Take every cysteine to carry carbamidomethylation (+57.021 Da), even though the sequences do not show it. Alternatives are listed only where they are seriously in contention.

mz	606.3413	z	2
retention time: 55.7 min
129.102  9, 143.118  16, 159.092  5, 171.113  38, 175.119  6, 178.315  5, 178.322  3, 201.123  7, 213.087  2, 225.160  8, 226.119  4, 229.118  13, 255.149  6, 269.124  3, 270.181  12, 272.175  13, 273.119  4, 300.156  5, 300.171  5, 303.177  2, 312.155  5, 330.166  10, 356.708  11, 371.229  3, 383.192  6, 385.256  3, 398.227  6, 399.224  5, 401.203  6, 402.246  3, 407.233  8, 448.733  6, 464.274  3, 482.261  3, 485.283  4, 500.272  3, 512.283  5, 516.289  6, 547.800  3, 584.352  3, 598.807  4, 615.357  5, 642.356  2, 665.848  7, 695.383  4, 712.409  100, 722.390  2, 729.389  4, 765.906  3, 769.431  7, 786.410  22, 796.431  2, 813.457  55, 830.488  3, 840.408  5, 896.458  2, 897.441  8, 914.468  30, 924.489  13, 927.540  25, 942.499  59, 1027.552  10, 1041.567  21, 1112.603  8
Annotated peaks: 175.119 -> y1 +R; 402.246 -> y3 +LN; 516.289 -> y4 +N; 615.357 -> y5 +V; 712.409 -> y6 +P; 356.708 -> y6 2+; 813.457 -> y7 +T; 407.233 -> y7 2+; 942.499 -> y8 +E; 1041.567 -> y9 +V; 1112.603 -> y10 +A; 171.113 -> b2 +VA; 270.181 -> b3 +V; 399.224 -> b4 +E; 500.272 -> b5 +T; 695.383 -> y6-NH3; 796.431 -> y7-NH3; 398.227 -> y7-H2O 2+; 924.489 -> y8-H2O; 512.283 -> y9-H2O 2+; 547.800 -> y10-H2O 2+; 482.261 -> b5-H2O; 143.118 -> a2; 371.229 -> a4; 201.123 -> int(VE-CO); 229.118 -> int(VE); 300.156 -> int(AVE); 312.155 -> int(VET-H2O); 330.166 -> int(VET); 401.203 -> int(AVET)
What it could be:
1. VAVETPVNLNR, 0.99
Precursor mass error: +0.9 ppm | Intensity explained: 66% | Backbone bonds with an ion: 9 of 10

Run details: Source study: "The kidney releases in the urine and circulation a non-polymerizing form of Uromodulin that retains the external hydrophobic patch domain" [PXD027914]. Sample conditions: organism: Homo sapiens; method: Orbitrap Fusion Lumos, trypsin digest, EThcD. Protease: trypsin. Fragmentation by HCD.